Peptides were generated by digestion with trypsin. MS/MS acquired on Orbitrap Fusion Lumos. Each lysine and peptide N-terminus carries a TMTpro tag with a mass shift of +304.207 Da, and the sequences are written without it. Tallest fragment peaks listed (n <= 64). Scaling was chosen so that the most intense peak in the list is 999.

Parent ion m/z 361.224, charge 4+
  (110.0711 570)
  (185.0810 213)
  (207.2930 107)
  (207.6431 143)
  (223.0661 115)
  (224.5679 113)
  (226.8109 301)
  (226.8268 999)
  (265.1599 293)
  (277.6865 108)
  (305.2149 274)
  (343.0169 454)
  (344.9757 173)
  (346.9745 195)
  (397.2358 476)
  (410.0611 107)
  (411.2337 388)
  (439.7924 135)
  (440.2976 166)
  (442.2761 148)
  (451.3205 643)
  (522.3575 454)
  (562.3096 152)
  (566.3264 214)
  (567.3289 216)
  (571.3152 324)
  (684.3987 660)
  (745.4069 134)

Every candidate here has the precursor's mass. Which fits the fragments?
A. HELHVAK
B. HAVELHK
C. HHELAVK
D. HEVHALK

A
Counting the matched b and y ions gives 6 for A, 2 for B, 3 for C and 3 for D.

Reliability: 99%
Peaks accounted for:
  110.0711 immonium H
  305.2149 whole tag
  411.2337 b4 2+
  442.2761 b1
  451.3205 y1
  522.3575 y2
  571.3152 b2
  684.3987 b3